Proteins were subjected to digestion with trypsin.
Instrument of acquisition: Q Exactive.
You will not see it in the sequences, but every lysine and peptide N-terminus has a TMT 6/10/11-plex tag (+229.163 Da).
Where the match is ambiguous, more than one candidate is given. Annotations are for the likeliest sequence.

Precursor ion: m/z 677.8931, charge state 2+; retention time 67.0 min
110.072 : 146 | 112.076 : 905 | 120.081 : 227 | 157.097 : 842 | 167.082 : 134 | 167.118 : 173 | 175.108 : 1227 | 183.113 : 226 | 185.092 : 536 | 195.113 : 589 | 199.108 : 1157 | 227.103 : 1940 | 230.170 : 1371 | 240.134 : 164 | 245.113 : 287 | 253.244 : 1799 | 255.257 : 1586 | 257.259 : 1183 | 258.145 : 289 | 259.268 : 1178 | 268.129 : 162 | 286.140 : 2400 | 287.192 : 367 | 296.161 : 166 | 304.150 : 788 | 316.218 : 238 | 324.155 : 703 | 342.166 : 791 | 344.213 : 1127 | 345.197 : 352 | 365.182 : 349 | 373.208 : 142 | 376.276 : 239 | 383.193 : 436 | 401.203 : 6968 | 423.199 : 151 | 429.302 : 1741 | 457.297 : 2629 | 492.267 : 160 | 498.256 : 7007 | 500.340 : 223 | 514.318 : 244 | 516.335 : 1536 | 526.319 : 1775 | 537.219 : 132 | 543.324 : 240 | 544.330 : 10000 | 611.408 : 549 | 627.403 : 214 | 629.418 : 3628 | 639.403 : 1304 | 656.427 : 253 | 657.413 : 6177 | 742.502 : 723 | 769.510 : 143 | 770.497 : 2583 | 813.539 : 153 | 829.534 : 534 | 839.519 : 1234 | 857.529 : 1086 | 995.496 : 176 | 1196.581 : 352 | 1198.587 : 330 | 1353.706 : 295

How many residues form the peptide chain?
It contains 11 residues.

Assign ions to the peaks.
287.192: b1 | 344.213: b2 | 457.297: b3 | 544.330: b4 | 657.413: b5 | 770.497: b6 | 857.529: b7 | 526.319: b4-H2O | 639.403: b5-H2O | 839.519: b7-H2O | 316.218: a2 | 429.302: a3 | 516.335: a4 | 629.418: a5 | 742.502: a6 | 829.534: a7 | 240.134: int GLS-H2O | 258.145: int GLS | 324.155: int PPE | 230.170: intact tag

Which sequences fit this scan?
GGLSIISPPER
Assignment confidence: probable, 90%
Next best: -

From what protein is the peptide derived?
Legumin A2 (KIW84_032048, A0A9D4XXI3, Pisum sativum), residues 155 to 165.

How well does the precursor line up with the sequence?
Calculation gives m/z 677.8982, hence an error of -7.6 ppm.

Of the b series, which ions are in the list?
b1, b2, b3, b4, b5, b6 and b7.